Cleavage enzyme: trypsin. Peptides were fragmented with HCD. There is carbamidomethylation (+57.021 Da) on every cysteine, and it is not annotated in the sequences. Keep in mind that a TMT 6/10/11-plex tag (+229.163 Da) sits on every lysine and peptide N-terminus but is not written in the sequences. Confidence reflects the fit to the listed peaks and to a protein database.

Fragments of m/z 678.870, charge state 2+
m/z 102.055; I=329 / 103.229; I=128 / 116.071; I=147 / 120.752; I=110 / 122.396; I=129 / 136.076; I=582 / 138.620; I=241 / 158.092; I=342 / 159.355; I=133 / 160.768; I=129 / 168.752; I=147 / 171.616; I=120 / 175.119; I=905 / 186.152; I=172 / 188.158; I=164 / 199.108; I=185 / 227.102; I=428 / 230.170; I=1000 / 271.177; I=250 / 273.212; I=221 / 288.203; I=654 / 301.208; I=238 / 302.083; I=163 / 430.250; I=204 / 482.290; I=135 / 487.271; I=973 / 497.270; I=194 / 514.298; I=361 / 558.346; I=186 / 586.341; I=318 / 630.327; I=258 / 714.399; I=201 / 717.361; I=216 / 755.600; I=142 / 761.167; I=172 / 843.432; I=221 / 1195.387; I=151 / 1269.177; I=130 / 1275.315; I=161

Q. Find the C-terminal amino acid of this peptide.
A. Arginine, i.e. R.

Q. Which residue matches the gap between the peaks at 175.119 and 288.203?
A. That is a gap of 113.084, so it matches leucine or isoleucine (L/I) (residue mass 113.084).

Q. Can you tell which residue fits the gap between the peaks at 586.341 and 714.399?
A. Between the peaks lies a gap of 128.058, matching glutamine (Q), for which the residue mass is 128.059.

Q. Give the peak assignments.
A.
y1 +R: 175.119
y2 +L: 288.203
y4 +PE: 514.298
b1 +A: 301.208
b3 +GE: 487.271
b4 +V: 586.341
b5 +Q: 714.399
y1-NH3: 158.092
y2-NH3: 271.177
y4-NH3: 497.270
a1: 273.212
a4: 558.346
EP-CO internal: 199.108
EP internal: 227.102
imm(E): 102.055
intact tag: 230.170

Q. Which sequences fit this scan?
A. AGEVQEPELR
Confidence in the match: almost certain, 99%

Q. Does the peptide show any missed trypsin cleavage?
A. No site was missed.

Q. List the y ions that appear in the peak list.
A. y1, y2 and y4.

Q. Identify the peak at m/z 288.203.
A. You are looking at y2 at m/z 288.203, which corresponds to the last 2 residues (LR), charge 1+.